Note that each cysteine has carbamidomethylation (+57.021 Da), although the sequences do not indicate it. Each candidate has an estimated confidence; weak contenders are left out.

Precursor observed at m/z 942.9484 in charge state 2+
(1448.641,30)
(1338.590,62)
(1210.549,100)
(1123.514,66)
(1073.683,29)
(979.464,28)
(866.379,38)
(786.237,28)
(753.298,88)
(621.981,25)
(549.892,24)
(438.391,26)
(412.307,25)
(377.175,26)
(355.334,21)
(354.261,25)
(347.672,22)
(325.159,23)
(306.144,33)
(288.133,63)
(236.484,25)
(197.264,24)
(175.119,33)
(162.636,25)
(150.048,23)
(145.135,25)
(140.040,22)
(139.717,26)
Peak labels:
m/z 175.119: y1
m/z 377.175: y3
m/z 753.298: y7
m/z 866.379: y8
m/z 979.464: y9
m/z 1123.514: y11
m/z 1210.549: y12
m/z 1338.590: y13
m/z 306.144: b3
m/z 1448.641: y14-H2O
m/z 288.133: b3-H2O
Interpretation: FSALQQSGSLLSSSDSDR
Probability correct: 0.99
Close rivals: none
PTMs: none
Precursor mass error: -2.0 ppm
Matched intensity: 57%
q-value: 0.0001
Protein match: Eukaryotic translation initiation factor 4 gamma, 1a (EIF4G1, A0A671UT41)
Species: Sparus aurata

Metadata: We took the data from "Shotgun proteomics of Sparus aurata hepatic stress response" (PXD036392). Species of origin: Sparus aurata. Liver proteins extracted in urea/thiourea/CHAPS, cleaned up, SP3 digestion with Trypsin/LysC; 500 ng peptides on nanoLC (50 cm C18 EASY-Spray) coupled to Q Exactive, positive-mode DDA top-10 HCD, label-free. The sample: material: liver; trial: overcrowding; time: 54 days. Proteins were cut into peptides with trypsin. MS/MS acquired on Q Exactive.